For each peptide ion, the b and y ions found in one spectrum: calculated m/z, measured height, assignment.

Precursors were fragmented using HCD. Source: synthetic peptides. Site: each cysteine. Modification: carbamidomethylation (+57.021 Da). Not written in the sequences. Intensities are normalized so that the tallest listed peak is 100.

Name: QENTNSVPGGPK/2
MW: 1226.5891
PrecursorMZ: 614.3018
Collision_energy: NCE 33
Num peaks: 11
147.113 12 y1
244.166 13 y2
258.108 10 b2
301.187 9 y3
358.208 6 y4
455.261 100 y5
554.330 10 y6
641.362 18 y7
755.405 14 y8
856.452 10 y9
970.495 15 y10

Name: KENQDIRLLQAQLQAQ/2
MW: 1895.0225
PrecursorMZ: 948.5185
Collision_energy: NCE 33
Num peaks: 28
147.076 74 y1
218.114 40 y2
258.145 5 b2
346.172 13 y3
372.188 9 b3
459.256 7 y4
499.275 4 b8++
555.817 10 b9++
587.315 3 y5
615.273 27 b5
619.846 21 b10++
655.365 45 b11++
658.352 3 y6
719.394 100 b12++
728.357 4 b6
775.936 61 b13++
839.965 57 b14++
875.484 29 b15++
884.458 17 b7
884.471 17 y15++
997.543 10 b8
1110.627 21 b9
1168.680 7 y10
1238.685 20 b10
1281.764 25 y11
1309.722 17 b11
1437.781 13 b12
1550.865 5 b13

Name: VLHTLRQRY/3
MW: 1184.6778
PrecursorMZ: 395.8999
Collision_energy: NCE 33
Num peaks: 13
182.081 4 y1
213.160 3 b2
311.675 1 y4++
338.182 2 y2
350.219 1 b3
368.217 4 y5++
418.741 34 y6++
466.241 5 y3
487.270 100 y7++
543.812 57 y8++
622.342 1 y4
735.426 1 y5
836.474 2 y6

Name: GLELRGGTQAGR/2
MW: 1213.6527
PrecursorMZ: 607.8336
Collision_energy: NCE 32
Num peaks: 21
171.113 18 b2
175.119 16 y1
232.140 3 y2
300.155 14 b3
303.178 3 y3
401.718 3 y8++
413.239 2 b4
431.236 3 y4
456.749 2 b9++
458.260 100 y9++
520.778 1 b11++
522.781 3 y10++
532.284 1 y5
569.341 12 b5
589.305 6 y6
626.362 2 b6
646.327 40 y7
784.431 3 b8
912.490 10 b9
983.527 8 b10
1040.548 13 b11

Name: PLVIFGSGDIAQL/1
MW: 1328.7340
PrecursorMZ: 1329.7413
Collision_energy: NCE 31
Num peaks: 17
211.144 50 b2
260.160 5 y2
310.213 100 b3
331.198 5 y3
423.297 47 b4
570.365 23 b5
616.330 2 y6
627.386 11 b6
714.419 7 b7
760.384 6 y8
771.440 5 b8
886.467 62 b9
907.452 9 y9
999.551 17 b10
1020.536 3 y10
1070.588 10 b11
1198.647 4 b12

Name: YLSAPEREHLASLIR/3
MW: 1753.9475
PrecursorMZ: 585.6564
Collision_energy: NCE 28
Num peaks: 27
175.119 1 y1
277.155 9 b2
288.203 1 y2
364.187 2 b3
401.287 1 y3
405.253 1 y7++
435.224 1 b4
488.319 1 y4
542.265 2 b9++
547.825 1 y9++
559.356 4 y5
598.807 1 b10++
612.346 1 y10++
634.325 1 b11++
660.873 23 y11++
672.440 2 y6
677.841 1 b12++
696.391 9 y12++
734.383 1 b13++
739.907 100 y13++
790.925 1 b14++
796.449 11 y14++
809.499 1 y7
817.420 1 b7
938.542 1 y8
946.463 1 b8
1083.522 1 b9